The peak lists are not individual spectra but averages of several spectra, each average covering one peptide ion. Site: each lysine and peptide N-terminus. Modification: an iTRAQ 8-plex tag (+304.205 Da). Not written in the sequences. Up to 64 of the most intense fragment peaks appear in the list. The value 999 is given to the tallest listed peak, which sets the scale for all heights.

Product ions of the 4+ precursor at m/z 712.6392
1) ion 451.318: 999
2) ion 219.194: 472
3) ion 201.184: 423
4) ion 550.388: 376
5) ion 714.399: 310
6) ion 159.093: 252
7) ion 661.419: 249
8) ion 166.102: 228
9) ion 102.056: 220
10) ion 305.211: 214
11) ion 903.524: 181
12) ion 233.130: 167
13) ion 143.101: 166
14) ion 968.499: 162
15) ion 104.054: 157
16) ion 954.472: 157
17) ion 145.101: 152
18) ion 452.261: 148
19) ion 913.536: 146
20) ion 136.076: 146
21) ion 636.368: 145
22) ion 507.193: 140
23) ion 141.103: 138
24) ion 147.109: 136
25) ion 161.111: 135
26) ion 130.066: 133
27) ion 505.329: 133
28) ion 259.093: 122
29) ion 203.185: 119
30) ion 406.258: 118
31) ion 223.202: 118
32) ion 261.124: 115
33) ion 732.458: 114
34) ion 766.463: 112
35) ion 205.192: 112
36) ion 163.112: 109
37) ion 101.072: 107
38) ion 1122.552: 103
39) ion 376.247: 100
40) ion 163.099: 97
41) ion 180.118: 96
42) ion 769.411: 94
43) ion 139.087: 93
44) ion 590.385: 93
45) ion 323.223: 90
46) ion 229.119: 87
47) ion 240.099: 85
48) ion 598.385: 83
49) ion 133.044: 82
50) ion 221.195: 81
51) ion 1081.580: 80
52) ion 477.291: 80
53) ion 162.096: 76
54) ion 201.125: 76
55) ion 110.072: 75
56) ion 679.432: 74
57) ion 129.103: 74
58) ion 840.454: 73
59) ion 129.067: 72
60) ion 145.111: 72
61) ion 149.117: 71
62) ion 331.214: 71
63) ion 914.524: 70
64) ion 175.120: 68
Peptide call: ATLAANGVEGEVFASNVFSEVK
Confidence: 99%
Not ruled out: none
Calculated monoisotopic mass: 2846.5275 Da | Explained intensity: 32% | From protein: Ribosomal RNA small subunit methyltransferase C (rsmC, P39406) | Residues: 238-259 | Species: Escherichia coli | Order not fixed by the main ion series: N6-G7, V8-V17
Assigned peaks: 102.056 imm(E); 305.211 cleaved tag; 331.214 y_3-H2O(2+); 376.247 b_1; 451.318 y_1; 477.291 b_2; 550.388 y_2; 590.385 b_3; 661.419 b_4; 679.432 y_3; 732.458 b_5; 766.463 y_4; 903.524 b_7; 913.536 y_5; 914.524 y_5 M+1

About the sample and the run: The sample under study is from Escherichia coli. Fragmentation used: HCD.